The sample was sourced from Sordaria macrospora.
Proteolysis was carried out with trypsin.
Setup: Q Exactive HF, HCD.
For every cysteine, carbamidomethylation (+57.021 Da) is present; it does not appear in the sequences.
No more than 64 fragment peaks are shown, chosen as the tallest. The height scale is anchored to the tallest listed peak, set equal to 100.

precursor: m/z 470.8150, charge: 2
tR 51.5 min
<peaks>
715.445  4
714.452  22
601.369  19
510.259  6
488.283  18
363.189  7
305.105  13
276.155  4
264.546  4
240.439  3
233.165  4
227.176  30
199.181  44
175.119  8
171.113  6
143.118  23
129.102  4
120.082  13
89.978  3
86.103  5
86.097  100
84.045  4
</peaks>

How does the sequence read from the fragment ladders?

The 2+ precursor at m/z 470.8150 corresponds to a neutral mass of 939.615 Da.

y series, read from the C-terminus, starting from water plus a proton (19.018):
y1 175.119: +156.101 = R
y? 488.283: +313.164 = residues not identified by this step
y? 601.369: +113.086 = L/I
y? 714.452: +113.083 = L/I
From the last y ion to the intact peptide (MH+): 226.17 = a gap consistent with L/I + L/I

The steps fix <gap 226.17>LL<gap 313.164>R, where a mass stands for residues that they leave open. I and L are not distinguished.

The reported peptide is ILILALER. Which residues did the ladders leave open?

The gap of 226.17 is IL, calculated 226.168.
The gap of 313.164 is ALE, calculated 313.164.
The peptide's calculated mass is 939.612 Da.

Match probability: 98%
Annotation: 84.045 (immonium E-H2O) | 86.097 (immonium L/I) | 175.119 (y1) | 199.181 (a2) | 227.176 (b2) | 488.283 (y4) | 601.369 (y5) | 714.452 (y6)